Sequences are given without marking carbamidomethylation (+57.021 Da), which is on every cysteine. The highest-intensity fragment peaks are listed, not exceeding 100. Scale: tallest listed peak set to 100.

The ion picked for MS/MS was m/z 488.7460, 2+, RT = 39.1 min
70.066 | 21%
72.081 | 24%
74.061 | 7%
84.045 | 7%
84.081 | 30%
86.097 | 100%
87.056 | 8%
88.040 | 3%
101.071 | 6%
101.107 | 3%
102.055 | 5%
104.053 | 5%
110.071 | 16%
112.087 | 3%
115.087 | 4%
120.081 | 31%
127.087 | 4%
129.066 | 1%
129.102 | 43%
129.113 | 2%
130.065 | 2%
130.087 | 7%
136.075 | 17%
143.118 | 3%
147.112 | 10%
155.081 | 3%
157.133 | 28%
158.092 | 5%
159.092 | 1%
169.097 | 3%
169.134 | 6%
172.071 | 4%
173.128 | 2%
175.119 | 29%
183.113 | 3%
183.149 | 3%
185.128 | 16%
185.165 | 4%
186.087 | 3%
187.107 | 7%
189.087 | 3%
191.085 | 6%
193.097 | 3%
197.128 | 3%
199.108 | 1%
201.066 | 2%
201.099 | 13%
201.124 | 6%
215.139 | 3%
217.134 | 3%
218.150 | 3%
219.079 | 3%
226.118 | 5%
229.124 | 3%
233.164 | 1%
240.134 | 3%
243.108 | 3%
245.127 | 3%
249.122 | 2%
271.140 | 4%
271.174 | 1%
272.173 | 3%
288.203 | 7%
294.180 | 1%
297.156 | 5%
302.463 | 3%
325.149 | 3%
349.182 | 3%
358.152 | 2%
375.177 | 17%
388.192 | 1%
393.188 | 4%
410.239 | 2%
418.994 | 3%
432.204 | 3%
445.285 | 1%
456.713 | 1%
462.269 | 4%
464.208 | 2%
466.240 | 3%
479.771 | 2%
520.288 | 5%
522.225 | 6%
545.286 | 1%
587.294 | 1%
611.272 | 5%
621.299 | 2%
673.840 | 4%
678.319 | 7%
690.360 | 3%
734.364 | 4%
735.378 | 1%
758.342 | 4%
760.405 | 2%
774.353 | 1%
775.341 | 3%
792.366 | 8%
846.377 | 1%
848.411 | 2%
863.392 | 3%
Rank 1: LANGVEW[Dioxidation]R
Estimated confidence: 90%
Modifications: dioxidation on W7; Intensity explained: 42%; Cleavages seen: 7 of 7; Observed mass: 975.477 Da; Residues the ladder does not order: none
Peak labels:
immonium V: 72.08
immonium E-H2O: 84.05
immonium L/I: 86.10
immonium N: 87.06
immonium E: 102.06
immonium R-NH3: 112.09
immonium R: 129.11
a2+: 157.13
y1-NH3+: 158.09
immonium W: 159.09
y1+: 175.12
b2+: 185.13
ANG internal: 243.11
NGV internal: 271.14
a3+: 271.17
y2-H2O+: 375.18
y2+: 393.19
y7++: 432.20
y3+: 522.23
y4+: 621.30
y5+: 678.32
y6-H2O+: 774.35
y6-NH3+: 775.34
y6+: 792.37
y7-NH3+: 846.38
y7+: 863.39

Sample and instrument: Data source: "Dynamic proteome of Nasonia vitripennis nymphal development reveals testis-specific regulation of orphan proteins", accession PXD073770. Sample organism: Nasonia vitripennis. Protease used: trypsin. Measurements were performed with Q Exactive HF as the instrument.